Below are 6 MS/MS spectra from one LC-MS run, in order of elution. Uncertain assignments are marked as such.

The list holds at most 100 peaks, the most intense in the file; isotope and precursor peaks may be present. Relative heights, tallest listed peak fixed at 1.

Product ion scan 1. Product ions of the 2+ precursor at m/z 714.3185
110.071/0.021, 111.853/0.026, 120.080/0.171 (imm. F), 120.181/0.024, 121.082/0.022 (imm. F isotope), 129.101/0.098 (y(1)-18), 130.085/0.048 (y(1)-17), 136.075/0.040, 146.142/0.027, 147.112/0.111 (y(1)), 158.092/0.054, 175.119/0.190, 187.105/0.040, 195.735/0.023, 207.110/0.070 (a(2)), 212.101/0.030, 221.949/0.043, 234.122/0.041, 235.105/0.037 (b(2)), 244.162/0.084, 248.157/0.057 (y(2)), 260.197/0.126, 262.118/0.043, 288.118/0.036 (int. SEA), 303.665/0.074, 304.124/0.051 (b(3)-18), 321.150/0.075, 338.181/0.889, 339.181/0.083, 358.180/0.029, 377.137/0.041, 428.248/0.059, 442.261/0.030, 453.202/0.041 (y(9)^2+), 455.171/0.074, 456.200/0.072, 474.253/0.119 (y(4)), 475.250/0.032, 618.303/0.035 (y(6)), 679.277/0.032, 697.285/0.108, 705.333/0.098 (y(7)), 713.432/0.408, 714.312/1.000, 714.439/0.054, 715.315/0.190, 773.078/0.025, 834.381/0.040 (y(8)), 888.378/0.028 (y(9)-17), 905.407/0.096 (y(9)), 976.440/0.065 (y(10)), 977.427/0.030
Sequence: FSSEAAESGSPETK isolated at M+1 [0.99]
Modified residues: none | Measured neutral mass: 1426.622 Da (M+1 peak)

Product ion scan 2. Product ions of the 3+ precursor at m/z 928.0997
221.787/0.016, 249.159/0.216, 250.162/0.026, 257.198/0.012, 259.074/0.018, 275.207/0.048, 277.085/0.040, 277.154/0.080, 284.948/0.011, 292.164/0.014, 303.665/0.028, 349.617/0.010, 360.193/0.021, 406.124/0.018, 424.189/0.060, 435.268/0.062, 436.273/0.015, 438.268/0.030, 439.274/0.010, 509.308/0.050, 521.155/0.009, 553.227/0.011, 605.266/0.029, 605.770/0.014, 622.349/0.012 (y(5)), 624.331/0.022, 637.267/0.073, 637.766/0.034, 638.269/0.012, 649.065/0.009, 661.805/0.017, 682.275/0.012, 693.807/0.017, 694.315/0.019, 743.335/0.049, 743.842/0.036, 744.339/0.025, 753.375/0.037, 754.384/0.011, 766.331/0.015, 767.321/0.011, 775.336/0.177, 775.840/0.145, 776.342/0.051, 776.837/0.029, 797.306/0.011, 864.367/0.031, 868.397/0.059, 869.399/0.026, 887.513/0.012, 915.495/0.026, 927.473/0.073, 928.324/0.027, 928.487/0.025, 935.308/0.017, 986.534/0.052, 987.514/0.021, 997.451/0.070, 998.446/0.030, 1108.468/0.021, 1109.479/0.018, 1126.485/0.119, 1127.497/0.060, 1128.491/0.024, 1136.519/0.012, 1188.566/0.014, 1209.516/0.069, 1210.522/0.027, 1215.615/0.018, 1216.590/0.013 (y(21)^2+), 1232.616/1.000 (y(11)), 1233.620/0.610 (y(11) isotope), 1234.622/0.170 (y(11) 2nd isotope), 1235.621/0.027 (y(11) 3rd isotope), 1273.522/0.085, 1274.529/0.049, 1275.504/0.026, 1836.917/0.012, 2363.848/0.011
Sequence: YGEVEEINVC[Carbamidomethyl]ENIGEHMVGNVYVK isolated at M+1 [0.35]; else KMAGKTSPWSNDATLQHVLM[Oxidation]SDWY [0.10]
Measured neutral mass: 2781.277 Da (M+1 peak)

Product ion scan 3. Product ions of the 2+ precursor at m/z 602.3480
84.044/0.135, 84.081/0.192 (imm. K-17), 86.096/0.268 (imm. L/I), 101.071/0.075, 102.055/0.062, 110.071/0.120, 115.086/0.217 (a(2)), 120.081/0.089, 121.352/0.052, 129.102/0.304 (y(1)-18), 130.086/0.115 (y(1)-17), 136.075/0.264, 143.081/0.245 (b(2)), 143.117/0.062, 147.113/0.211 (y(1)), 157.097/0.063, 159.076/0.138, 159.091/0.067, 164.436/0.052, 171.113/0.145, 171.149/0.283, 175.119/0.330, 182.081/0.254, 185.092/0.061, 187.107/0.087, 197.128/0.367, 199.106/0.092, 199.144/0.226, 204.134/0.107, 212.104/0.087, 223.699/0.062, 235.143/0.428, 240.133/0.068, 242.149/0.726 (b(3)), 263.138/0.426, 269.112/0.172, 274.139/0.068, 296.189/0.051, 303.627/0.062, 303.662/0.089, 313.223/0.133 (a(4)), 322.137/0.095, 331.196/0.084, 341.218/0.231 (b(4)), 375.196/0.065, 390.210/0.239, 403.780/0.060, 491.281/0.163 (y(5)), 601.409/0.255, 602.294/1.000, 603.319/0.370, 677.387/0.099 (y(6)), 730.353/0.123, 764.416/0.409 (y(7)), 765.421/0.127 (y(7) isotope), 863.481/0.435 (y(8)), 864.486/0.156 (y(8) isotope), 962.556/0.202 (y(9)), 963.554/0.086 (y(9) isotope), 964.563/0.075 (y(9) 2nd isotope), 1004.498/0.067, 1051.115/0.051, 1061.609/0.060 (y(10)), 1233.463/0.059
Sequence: AAVVVSK[Carboxymethyl]SGSLK [0.75]
Measured neutral mass: 1202.681 Da

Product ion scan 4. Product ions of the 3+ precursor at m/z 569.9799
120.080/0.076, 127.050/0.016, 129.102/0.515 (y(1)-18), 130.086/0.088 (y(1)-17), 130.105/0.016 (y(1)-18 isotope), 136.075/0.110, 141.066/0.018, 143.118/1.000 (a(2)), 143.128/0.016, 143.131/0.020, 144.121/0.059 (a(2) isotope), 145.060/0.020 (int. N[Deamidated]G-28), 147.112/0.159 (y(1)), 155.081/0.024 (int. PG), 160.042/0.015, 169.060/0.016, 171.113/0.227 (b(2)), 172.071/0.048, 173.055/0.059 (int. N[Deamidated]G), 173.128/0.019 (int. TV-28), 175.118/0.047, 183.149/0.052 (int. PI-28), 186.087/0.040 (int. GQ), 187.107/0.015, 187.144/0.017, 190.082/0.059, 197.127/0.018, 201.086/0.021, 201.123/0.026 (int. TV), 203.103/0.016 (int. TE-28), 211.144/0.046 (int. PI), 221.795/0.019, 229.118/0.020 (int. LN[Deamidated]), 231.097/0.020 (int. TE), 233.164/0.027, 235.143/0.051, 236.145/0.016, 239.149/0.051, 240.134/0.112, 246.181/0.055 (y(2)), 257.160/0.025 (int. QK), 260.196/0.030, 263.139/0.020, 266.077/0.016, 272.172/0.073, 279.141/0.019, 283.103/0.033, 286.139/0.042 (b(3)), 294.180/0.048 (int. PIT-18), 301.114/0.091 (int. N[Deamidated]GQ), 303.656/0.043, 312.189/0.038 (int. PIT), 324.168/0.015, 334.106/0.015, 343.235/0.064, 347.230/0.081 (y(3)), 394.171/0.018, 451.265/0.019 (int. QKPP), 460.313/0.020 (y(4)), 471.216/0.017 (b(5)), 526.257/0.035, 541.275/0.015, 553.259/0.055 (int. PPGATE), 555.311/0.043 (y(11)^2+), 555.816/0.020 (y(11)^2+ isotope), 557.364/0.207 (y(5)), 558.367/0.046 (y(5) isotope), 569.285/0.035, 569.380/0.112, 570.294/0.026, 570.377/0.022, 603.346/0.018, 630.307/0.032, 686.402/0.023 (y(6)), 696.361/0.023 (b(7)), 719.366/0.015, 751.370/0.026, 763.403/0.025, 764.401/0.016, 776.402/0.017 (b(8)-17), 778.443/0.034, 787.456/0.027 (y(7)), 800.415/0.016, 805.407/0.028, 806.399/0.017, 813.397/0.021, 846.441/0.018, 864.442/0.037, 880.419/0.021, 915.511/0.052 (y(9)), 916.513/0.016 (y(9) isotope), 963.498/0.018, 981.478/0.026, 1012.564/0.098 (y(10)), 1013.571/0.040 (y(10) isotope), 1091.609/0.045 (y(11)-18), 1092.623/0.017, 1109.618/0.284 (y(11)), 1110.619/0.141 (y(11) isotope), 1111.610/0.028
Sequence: GLN[Deamidated]GQKPPGATEPITVK [0.98]
Modified residues: deamidation on N3 | Measured neutral mass: 1706.918 Da

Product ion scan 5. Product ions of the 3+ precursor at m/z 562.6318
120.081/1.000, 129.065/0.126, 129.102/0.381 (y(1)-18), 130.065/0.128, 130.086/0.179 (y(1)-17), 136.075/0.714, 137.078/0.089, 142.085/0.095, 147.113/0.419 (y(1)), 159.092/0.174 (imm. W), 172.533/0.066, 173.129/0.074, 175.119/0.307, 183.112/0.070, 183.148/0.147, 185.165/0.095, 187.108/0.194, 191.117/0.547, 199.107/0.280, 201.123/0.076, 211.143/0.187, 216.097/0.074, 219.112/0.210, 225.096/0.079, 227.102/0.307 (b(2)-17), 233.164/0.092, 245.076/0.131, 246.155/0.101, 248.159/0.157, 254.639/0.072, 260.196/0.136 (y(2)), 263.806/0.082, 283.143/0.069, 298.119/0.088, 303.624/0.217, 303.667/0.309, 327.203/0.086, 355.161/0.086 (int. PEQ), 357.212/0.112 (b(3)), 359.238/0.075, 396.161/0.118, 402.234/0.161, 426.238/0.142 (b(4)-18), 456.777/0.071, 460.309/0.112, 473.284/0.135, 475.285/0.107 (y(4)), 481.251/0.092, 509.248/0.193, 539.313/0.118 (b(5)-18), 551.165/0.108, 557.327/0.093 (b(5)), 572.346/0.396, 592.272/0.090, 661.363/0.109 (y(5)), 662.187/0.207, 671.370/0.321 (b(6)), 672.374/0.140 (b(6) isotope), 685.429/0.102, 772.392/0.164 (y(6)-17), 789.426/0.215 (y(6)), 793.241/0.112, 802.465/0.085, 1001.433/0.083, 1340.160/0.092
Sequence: K[Carboxymethyl]GISLNPEQWSQLK [0.75]
Measured neutral mass: 1684.874 Da

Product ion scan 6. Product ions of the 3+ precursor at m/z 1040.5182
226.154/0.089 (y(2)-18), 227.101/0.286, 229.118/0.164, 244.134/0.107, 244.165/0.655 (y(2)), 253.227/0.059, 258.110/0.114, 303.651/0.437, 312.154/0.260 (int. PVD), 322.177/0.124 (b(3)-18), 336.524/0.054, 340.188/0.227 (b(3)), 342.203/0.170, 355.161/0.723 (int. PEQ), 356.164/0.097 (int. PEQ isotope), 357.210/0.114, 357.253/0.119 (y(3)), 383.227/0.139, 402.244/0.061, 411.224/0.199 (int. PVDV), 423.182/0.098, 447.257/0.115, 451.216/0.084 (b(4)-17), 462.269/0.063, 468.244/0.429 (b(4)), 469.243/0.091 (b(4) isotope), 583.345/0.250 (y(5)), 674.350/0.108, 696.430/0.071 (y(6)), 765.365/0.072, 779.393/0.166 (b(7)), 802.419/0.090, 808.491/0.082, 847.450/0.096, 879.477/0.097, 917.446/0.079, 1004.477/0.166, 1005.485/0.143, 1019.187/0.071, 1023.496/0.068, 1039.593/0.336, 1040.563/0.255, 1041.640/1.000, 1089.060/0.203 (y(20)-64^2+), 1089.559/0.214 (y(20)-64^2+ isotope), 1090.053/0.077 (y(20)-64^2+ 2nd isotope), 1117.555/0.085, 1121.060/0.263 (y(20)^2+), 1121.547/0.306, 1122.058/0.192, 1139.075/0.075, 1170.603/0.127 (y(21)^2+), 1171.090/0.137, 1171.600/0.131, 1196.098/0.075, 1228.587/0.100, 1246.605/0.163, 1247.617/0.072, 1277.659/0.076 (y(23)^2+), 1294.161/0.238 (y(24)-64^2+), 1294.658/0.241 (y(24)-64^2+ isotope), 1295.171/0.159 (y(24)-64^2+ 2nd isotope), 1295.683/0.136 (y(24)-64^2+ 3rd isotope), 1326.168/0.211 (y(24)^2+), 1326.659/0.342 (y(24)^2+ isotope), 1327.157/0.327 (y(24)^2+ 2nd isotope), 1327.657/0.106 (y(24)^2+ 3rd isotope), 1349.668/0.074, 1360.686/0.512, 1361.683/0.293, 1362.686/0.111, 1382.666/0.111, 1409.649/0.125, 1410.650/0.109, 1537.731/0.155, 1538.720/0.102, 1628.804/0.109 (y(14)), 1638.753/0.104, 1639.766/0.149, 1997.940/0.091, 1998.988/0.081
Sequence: LPEQPVDVPSEIADSSM[Oxidation]TRPQELPELPK isolated at M+1 [0.30]; else LPEQPVDVPSEIADSSM[Oxidation]TRPQ[Deamidated]ELPELPK [0.05]
Measured neutral mass: 3118.533 Da (M+1 peak)

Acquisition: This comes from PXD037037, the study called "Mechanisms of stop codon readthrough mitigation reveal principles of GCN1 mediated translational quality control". The study covers Caenorhabditis elegans and Homo sapiens. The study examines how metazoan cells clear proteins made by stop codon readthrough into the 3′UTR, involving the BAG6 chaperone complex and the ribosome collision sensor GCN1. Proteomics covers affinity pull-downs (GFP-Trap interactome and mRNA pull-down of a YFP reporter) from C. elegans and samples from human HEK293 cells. enzyme=trypsin. These are HCD spectra acquired on Q Exactive HF.